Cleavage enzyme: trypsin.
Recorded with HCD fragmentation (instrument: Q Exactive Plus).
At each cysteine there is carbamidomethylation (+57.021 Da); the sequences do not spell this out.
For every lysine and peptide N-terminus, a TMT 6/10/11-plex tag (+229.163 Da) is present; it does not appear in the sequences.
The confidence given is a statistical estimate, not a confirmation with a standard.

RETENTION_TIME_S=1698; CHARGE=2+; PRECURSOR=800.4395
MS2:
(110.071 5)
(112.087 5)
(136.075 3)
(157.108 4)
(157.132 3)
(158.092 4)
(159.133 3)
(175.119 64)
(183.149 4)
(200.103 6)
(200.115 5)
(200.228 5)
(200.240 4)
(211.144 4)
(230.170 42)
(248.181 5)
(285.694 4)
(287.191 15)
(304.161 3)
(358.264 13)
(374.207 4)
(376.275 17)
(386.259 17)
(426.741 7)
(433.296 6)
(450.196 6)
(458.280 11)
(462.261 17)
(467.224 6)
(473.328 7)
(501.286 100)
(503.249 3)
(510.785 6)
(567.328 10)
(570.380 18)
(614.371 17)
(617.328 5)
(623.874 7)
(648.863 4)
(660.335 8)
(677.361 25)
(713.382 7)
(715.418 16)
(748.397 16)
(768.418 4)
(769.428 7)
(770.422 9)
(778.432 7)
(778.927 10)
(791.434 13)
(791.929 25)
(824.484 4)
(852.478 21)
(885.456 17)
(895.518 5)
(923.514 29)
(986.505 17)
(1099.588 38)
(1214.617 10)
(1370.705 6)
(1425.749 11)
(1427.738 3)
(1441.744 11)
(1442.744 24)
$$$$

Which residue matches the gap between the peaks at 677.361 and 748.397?
The two peaks differ by 71.036; this matches alanine (A), residue mass 71.037.

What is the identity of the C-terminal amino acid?
It is arginine (R).

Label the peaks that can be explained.
175.119 y1 +R; 304.161 y2 +E; 467.224 y3 +Y; 677.361 y5 +PI; 748.397 y6 +A; 885.456 y7 +H; 986.505 y8 +T; 1099.588 y9 +I; 1214.617 y10 +D; 287.191 b1 +G; 386.259 b2 +V; 501.286 b3 +D; 614.371 b4 +I; 715.418 b5 +T; 852.478 b6 +H; 426.741 b6^2; 923.514 b7 +A; 462.261 b7^2; 510.785 b8^2 +P; 567.328 b9^2 +I; 648.863 b10^2 +Y; 1425.749 b11 +E; 713.382 b11^2; 157.108 y1-H2O; 158.092 y1-NH3; 450.196 y3-NH3; 660.335 y5-NH3; 358.264 a2; 824.484 a6; 895.518 a7; 791.434 prec-H2O^2; 791.929 prec-NH3^2; 183.149 internal-PI-CO; 211.144 internal-PI; 374.207 internal-PIY; 503.249 internal-PIYE; 110.071 H immonium; 112.087 R-NH3 immonium; 136.075 Y immonium; 230.170 tag ion

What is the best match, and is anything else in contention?
GVDITHAPIYER
How sure: 99%

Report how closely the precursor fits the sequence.
The calculated m/z comes out at 800.4382, for an error of +1.6 ppm.

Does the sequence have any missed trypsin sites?
No missed cleavages.

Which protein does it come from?
ABC transporter ATP-binding protein (DQK91_11760, A0A6P1ZJG6), residues 64 to 75.

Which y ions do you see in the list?
y1, y2, y3, y5, y6, y7, y8, y9 and y10.